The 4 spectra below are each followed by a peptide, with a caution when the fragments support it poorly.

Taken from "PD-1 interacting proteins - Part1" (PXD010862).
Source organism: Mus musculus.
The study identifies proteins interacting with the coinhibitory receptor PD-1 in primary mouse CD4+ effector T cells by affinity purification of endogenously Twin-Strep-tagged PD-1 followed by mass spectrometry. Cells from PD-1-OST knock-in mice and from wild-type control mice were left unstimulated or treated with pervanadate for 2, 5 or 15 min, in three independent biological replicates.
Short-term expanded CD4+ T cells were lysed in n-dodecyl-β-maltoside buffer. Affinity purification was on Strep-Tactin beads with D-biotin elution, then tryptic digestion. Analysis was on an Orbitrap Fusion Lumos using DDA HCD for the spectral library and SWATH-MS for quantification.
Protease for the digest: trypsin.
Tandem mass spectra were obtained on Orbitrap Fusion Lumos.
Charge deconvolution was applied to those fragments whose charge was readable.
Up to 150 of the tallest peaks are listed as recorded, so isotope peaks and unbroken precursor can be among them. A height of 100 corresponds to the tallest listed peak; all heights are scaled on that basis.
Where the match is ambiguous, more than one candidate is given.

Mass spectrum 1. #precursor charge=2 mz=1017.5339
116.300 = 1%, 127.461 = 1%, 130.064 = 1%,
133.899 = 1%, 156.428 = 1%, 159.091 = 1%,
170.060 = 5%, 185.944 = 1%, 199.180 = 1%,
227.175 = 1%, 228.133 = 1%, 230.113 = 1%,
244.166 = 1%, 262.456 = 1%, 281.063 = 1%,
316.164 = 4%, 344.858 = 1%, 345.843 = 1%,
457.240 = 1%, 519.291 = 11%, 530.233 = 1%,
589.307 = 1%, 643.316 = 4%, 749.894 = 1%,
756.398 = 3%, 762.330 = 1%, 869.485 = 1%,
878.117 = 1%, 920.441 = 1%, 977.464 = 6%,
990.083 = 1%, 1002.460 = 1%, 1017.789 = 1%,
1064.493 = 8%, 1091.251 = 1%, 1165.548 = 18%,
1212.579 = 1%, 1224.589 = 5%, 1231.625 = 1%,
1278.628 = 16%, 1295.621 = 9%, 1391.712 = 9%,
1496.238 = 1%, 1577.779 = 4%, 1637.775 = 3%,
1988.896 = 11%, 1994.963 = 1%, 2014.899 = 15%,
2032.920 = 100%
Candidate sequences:
  IIGLDQVAGM[Oxidation]SETALPGAFK | 0.40
  another sequence or form | 0.60
Ions assigned:
519.291 y5
1224.589 y12
1295.621 y13 +A
1637.775 y16 +DQV
227.175 b2 +II
1231.625 y13-CH4SO
1278.628 y13-NH3
1212.579 b12-H2O
199.180 a2

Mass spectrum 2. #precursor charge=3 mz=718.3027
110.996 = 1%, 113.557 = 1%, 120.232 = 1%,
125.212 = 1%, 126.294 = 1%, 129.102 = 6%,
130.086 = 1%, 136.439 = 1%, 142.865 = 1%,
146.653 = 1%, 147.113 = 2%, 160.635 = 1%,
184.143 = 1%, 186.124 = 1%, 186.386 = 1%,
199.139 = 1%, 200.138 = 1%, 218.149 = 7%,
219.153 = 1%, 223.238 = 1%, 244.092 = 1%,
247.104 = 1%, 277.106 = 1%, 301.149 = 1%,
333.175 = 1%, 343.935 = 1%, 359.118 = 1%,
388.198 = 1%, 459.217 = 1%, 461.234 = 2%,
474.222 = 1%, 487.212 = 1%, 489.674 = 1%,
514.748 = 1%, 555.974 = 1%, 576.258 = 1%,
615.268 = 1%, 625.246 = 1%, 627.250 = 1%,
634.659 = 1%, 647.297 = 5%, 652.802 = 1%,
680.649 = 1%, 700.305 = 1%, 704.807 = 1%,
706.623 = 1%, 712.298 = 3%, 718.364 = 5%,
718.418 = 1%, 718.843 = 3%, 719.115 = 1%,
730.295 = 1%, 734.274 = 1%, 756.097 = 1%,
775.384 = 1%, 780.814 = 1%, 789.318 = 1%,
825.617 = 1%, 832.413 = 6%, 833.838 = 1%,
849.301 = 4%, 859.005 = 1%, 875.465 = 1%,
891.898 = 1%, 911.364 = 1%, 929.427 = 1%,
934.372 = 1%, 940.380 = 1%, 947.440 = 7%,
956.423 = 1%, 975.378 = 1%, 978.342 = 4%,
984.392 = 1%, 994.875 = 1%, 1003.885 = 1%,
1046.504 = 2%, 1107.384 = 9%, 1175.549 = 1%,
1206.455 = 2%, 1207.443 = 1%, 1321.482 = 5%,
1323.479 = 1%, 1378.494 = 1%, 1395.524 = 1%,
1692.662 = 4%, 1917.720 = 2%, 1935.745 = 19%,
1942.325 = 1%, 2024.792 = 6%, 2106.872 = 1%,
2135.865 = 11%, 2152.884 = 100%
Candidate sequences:
  KGTGDC[Carbamidomethyl]S[Formyl]DEEVDGKADGADAK | 0.45
  KGT[Formyl]GDC[Carbamidomethyl]SDEEVDGKADGADAK | 0.40
  another sequence or form | 0.15
Positional isomers that this scan does not fully resolve.
Ions assigned (first sequence):
147.113 y1 +K
218.149 y2 +A
333.175 y3 +D
461.234 y5 +GA
576.258 y6 +D
647.297 y7 +A
388.198 y8 2+ +K
832.413 y9 +G
947.440 y10 +D
474.222 y10 2+
1046.504 y11 +V
1175.549 y12 +E
652.802 y13 2+ +E
984.392 y19 2+
2024.792 y20 +G
186.124 b2 +KG
459.217 b5 +TGD
734.274 b7 +C[Carbamidomethyl]S[Formyl]
849.301 b8 +D
978.342 b9 +E
489.674 b9 2+
1107.384 b10 +E
1206.455 b11 +V
1321.482 b12 +D
1378.494 b13 +G
789.318 b15 2+ +KA
1692.662 b16 +D
1935.745 b19 +GAD
1003.885 b20 2+ +A
129.102 y1-H2O
130.086 y1-NH3
200.138 y2-H2O
929.427 y10-H2O
514.748 y11-H2O 2+
975.378 y19-H2O 2+
780.814 b15-NH3 2+
1917.720 b19-H2O
712.298 parent-H2O 3+
2152.884 parent
244.092 ADG internal
301.149 DGK internal
359.118 DGAD internal
219.153 y2 M+1

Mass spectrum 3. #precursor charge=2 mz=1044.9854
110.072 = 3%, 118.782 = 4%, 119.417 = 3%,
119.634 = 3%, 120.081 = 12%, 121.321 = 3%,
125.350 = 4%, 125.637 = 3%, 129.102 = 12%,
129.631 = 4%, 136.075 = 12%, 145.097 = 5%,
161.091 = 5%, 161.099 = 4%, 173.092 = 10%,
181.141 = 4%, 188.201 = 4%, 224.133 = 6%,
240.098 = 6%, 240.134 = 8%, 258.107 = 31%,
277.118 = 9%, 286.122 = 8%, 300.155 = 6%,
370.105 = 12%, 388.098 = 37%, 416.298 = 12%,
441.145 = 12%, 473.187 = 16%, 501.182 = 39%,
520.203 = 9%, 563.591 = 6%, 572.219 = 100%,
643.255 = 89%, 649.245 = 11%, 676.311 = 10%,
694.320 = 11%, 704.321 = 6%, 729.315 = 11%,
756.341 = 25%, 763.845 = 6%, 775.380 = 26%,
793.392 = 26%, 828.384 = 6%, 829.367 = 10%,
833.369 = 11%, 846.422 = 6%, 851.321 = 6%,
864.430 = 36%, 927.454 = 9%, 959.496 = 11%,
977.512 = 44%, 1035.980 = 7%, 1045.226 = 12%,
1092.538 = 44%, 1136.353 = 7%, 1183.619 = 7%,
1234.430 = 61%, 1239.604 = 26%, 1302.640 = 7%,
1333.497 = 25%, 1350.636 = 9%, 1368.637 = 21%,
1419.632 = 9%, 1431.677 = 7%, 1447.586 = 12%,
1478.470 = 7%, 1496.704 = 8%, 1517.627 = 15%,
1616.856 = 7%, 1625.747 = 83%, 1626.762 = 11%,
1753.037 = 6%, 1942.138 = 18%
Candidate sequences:
  EKLC[Carbamidomethyl]YVALDFEQEMATAA | 0.99
Ions assigned:
161.091 y2 +AA
694.320 b5
793.392 b6 +V
864.430 b7 +A
977.512 b8 +L
1092.538 b9 +D
1239.604 b10 +F
1368.637 b11 +E
1496.704 b12 +Q
1625.747 b13 +E
240.134 b2-H2O
676.311 b5-H2O
775.380 b6-H2O
846.422 b7-H2O
959.496 b8-H2O
1350.636 b11-H2O
1035.980 parent-H2O 2+
300.155 ALD internal
520.203 DFEQ internal
120.081 imm(F)
136.075 imm(Y)
1626.762 b13 M+1

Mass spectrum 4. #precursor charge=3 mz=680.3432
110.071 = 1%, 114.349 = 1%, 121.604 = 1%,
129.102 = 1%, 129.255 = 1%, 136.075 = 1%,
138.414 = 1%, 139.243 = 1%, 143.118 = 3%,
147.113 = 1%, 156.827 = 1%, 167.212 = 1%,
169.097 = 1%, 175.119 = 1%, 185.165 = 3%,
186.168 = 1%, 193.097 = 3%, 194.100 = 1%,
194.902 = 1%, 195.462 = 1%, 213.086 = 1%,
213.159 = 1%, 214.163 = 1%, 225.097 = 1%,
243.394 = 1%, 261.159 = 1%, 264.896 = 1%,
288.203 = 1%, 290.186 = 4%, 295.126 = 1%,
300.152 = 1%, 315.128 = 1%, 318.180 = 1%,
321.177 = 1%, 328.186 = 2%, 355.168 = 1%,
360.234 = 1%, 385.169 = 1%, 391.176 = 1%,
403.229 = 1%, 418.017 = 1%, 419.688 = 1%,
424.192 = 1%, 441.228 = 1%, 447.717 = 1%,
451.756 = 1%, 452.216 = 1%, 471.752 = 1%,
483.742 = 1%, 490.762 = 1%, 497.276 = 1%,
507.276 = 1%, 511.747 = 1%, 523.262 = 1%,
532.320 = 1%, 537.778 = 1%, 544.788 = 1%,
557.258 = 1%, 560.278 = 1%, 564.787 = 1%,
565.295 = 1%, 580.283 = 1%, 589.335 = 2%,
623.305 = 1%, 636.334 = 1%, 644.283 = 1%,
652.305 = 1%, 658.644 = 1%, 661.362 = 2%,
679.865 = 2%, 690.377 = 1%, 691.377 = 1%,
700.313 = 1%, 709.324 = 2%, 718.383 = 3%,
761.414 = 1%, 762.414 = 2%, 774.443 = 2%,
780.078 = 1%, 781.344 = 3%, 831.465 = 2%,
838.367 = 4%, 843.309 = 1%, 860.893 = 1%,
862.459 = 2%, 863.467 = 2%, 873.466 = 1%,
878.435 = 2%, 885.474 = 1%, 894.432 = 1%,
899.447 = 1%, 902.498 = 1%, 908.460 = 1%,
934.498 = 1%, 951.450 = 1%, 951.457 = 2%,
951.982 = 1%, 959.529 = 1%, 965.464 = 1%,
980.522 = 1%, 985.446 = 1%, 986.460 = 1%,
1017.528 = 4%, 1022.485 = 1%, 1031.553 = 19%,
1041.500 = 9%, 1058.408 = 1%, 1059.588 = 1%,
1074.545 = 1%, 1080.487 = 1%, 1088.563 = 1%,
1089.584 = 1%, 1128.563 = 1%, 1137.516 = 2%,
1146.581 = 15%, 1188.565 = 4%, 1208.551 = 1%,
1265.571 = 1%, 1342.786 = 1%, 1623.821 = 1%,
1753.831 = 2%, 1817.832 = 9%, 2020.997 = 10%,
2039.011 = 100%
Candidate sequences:
  H[Carbamidomethyl]SQAVEELADQLEQTKR | 0.20
  [Carbamidomethyl]-HSQAVEELADQLEQTKR | 0.20
  another sequence or form | 0.60
Positional isomers that this scan does not fully resolve.
Ions assigned (first sequence):
175.119 y1 +R
532.320 y4 +QTK
661.362 y5 +E
774.443 y6 +L
902.498 y7 +Q
451.756 y7 2+
1017.528 y8 +D
1088.563 y9 +A
544.788 y9 2+
580.283 b5
709.324 b6 +E
355.168 b6 2+
838.367 b7 +E
419.688 b7 2+
951.450 b8 +L
1022.485 b9 +A
511.747 b9 2+
1137.516 b10 +D
1265.571 b11 +Q
885.474 y7-NH3
2039.011 parent
110.071 imm(H)